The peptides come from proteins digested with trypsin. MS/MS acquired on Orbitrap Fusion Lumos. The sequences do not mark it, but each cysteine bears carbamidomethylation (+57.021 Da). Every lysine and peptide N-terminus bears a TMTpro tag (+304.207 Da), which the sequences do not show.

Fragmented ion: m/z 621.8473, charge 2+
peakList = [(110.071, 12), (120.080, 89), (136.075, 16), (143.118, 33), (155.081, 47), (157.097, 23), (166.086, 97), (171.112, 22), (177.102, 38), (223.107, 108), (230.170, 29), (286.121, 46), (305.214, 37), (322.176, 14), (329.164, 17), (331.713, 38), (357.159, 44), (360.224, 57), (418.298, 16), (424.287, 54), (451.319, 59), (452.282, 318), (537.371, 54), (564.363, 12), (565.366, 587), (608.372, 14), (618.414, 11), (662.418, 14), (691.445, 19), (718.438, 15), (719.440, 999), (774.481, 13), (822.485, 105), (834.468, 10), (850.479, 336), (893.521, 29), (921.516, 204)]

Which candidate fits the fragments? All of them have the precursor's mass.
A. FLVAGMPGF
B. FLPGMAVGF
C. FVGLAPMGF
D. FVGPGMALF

B, FLPGMAVGF.

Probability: 99%
Marked peaks: 719.440 -> b4, 565.366 -> b2, 850.479 -> b5, 452.282 -> b1, 921.516 -> b6, 223.107 -> y2, 822.485 -> a5, 166.086 -> y1, 120.080 -> F immonium, 424.287 -> a1, 537.371 -> a2, 155.081 -> int. PG, 286.121 -> int. PGM, 357.159 -> int. PGMA, 305.214 -> tag ion, 143.118 -> int. AV-CO, 893.521 -> a6, 157.097 -> int. VG, 171.112 -> int. AV, 691.445 -> a4, 662.418 -> b3, 322.176 -> y3